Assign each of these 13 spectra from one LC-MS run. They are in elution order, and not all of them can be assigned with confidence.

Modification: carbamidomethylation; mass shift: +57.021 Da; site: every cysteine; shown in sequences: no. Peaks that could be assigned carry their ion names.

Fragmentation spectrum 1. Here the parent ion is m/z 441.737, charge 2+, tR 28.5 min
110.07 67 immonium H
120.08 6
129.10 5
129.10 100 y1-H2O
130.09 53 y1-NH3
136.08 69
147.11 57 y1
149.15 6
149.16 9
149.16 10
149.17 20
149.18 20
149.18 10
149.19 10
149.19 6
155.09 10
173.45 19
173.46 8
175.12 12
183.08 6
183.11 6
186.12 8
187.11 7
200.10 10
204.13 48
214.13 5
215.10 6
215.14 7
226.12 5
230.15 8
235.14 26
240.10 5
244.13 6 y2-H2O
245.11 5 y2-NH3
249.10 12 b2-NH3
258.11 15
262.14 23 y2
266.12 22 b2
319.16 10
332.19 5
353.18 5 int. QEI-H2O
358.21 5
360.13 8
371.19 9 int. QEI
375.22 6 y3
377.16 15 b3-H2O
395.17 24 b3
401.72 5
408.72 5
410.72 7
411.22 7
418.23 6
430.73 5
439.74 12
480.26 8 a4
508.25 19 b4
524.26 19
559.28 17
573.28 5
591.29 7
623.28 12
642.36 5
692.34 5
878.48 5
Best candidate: HQEIIDK
Conf.: highly likely, 85%
Monoisotopic mass: 881.4607 Da; Source protein: Tetratricopeptide repeat protein (HMPREF0397_1350, D5RDR5)

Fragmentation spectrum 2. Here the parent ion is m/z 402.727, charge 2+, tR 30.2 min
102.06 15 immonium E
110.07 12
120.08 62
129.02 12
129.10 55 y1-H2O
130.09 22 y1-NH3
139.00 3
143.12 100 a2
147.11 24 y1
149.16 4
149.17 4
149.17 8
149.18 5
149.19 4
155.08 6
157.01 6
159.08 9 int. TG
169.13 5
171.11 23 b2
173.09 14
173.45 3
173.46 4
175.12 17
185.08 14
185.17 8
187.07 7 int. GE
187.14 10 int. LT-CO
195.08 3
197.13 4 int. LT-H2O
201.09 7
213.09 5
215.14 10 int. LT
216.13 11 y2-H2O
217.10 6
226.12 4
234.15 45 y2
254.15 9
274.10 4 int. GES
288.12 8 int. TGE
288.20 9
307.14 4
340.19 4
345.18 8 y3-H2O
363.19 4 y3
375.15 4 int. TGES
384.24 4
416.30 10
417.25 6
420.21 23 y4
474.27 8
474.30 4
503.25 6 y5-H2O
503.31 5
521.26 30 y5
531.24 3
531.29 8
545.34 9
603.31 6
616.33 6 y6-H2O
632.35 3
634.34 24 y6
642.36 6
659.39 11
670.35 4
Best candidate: AVLTGESK
Conf.: almost certain, 98%
Monoisotopic mass: 803.4389 Da; Source protein: Glutamate--tRNA ligase (gltX, Q8RDZ8)

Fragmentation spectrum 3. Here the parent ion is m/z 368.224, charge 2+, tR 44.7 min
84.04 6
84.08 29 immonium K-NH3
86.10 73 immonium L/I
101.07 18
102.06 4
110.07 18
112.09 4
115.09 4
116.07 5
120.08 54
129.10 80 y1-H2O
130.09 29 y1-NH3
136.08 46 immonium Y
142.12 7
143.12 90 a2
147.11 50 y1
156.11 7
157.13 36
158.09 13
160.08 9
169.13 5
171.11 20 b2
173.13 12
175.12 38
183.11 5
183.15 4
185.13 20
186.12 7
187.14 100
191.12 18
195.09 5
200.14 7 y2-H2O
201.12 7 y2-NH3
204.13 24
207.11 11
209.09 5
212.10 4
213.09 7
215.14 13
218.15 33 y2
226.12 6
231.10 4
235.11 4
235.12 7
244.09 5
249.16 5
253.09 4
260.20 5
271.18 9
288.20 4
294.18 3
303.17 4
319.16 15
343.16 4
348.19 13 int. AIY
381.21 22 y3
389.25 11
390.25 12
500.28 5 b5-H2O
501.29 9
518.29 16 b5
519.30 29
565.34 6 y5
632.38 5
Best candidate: AVAIYAK
Conf.: less likely, 35%

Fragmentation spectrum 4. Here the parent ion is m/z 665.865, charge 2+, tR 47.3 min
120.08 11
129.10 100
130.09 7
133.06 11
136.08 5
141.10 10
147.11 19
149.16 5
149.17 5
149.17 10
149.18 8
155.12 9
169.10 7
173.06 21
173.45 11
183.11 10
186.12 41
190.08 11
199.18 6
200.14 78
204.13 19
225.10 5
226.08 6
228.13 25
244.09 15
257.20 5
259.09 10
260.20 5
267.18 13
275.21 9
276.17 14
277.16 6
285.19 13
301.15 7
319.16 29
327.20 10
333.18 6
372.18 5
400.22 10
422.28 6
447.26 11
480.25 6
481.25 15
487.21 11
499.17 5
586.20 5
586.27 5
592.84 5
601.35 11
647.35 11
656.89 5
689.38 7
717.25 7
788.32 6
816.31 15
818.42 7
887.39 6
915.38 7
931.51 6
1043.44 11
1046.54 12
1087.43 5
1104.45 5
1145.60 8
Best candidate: no peptide assigned

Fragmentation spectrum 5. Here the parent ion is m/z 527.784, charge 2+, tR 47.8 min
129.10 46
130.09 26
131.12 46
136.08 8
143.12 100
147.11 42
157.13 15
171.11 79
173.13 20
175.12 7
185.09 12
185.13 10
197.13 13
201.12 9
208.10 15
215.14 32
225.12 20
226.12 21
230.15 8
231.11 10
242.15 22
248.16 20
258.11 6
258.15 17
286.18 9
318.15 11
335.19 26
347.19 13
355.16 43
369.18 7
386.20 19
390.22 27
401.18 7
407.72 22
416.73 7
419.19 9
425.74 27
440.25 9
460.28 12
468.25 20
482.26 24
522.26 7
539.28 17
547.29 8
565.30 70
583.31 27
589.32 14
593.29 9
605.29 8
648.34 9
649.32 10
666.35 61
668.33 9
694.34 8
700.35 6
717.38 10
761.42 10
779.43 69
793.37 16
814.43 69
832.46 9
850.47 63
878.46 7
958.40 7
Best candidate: no reliable match
A peptide near this m/z would explain some peaks: LQPQEIAEK (2+), giving y1 147.11, b2 242.15, y3 347.19, y4 460.28, y5 589.32, y6 717.38, y7 814.43

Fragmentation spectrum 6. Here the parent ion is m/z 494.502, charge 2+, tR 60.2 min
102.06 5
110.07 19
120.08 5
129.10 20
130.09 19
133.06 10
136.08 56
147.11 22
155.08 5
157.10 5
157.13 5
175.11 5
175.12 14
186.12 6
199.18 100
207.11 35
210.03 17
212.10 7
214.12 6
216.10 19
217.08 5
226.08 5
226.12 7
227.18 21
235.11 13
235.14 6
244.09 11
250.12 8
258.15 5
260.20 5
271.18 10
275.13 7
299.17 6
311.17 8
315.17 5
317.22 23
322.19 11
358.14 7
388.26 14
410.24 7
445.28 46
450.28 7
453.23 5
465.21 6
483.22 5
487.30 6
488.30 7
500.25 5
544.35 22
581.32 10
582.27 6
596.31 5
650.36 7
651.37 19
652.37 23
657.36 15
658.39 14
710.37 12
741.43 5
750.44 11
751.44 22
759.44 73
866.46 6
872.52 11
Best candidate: unknown

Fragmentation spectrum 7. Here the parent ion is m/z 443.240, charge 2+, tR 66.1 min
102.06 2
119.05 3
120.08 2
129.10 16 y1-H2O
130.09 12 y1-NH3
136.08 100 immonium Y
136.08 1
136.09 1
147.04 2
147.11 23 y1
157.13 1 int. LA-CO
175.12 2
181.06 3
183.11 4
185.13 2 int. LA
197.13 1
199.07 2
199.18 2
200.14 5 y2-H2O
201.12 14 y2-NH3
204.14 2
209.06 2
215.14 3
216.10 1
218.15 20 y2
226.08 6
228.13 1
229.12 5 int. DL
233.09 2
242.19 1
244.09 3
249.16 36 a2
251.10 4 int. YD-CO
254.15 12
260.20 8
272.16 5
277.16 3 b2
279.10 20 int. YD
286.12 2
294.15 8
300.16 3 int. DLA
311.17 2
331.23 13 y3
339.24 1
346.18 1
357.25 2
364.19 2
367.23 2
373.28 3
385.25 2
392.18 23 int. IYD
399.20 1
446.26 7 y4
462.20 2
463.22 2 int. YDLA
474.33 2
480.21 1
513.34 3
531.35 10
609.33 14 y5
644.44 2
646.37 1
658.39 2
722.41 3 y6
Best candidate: YIYDLAK
Conf.: almost certain, 98%
Monoisotopic mass: 884.4644 Da

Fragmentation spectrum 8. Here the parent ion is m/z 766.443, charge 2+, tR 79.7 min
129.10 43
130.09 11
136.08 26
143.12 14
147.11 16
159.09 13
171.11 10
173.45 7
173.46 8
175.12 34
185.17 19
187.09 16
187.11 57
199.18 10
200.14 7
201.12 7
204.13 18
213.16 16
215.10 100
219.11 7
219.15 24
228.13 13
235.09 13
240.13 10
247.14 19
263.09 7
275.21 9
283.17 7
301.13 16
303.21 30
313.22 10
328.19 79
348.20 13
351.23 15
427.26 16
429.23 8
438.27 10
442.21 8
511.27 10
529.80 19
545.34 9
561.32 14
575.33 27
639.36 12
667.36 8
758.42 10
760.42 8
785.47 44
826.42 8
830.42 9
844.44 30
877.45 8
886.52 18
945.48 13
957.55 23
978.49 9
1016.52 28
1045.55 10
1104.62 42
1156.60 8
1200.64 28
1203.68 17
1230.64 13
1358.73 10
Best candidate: not identified
A peptide near this m/z would explain some peaks: DVIVFATPLHYKK (2+), giving y1 147.11, b2 215.10, y2 275.21, b3 328.19, b4 427.26, y3 438.27, y4 575.33, y6 785.47, y7 886.52, y8 957.55, y9 1104.62, y10 1203.68

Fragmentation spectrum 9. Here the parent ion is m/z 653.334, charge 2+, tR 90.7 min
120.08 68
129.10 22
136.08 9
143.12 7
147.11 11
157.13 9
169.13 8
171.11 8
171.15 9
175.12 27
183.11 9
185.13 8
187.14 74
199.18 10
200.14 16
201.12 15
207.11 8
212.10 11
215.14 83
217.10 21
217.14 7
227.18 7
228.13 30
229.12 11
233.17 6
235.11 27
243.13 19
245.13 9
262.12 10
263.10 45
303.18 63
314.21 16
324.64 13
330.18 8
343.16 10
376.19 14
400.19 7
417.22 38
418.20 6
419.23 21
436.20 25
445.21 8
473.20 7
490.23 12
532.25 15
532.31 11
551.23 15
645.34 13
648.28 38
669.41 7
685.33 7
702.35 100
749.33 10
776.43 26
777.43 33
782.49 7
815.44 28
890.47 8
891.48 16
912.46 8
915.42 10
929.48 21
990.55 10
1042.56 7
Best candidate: not identified
A peptide near this m/z would explain some peaks: TLVVNPFIGGSAK (2+), giving y1 147.11, b2 215.14, b3 314.21, y5 419.23, y6 532.31, y8 776.43, y9 890.47

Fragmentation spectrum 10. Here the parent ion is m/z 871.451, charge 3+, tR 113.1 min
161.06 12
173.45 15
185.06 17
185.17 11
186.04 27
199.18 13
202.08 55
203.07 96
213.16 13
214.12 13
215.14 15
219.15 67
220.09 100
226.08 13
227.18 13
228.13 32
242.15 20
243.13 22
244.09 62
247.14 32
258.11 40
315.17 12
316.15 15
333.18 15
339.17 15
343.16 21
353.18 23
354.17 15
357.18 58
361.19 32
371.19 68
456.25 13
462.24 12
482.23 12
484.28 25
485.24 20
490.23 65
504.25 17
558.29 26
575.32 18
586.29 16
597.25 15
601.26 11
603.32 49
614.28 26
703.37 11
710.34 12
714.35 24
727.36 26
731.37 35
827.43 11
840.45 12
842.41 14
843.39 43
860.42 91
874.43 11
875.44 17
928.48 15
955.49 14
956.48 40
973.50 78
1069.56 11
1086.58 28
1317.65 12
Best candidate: unassigned

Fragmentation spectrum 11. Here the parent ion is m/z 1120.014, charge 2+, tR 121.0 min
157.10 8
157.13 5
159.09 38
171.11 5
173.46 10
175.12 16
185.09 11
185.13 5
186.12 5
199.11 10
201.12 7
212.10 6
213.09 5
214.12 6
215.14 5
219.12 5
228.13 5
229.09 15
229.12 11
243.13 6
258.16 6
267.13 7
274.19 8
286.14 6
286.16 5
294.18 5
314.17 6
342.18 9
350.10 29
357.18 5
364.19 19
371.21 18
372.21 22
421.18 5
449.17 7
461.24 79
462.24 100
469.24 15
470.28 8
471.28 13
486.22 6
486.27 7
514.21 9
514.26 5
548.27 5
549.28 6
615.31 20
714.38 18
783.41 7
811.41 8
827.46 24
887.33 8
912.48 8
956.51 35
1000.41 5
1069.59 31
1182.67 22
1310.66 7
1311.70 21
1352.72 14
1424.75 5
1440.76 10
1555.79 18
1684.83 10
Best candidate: unidentified

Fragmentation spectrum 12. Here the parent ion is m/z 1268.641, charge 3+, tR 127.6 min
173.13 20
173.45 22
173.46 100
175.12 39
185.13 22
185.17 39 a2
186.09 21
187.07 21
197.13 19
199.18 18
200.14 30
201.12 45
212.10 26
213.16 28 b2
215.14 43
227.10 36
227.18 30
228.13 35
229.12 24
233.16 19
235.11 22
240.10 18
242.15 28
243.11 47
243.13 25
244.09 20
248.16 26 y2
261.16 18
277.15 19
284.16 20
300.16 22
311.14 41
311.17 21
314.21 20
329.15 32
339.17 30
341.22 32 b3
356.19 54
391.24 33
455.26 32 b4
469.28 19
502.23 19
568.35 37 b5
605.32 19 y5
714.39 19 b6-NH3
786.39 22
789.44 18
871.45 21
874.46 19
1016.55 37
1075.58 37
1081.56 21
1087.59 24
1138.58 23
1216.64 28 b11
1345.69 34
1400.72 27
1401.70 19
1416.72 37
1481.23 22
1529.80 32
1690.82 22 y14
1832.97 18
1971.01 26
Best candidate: VIQNIYINGSNIQDSIILDIDMDRPNIMEVETK
Conf.: highly likely, 90%
Monoisotopic mass: 3802.9121 Da; Source protein: Chemotaxis protein (HMPREF0397_0413, D5RB28)

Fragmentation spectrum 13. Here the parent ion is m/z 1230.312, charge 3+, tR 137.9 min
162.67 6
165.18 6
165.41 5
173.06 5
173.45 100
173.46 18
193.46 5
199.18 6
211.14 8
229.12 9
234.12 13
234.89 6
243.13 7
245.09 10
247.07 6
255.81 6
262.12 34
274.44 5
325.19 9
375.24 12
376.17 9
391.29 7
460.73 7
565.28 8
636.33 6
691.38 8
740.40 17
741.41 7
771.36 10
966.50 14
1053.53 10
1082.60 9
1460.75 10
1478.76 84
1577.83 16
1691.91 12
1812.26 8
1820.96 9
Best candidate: none found

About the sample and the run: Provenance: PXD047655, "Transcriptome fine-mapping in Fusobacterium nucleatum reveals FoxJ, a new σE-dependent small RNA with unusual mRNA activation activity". The sample originates from Fusobacterium nucleatum subsp. nucleatum ATCC 23726. The sample: strain: ATCC 23726; material: cells; genome: NZ_CP028109.1. Proteins were subjected to digestion with trypsin. MS/MS on Orbitrap Fusion, fragmentation by HCD.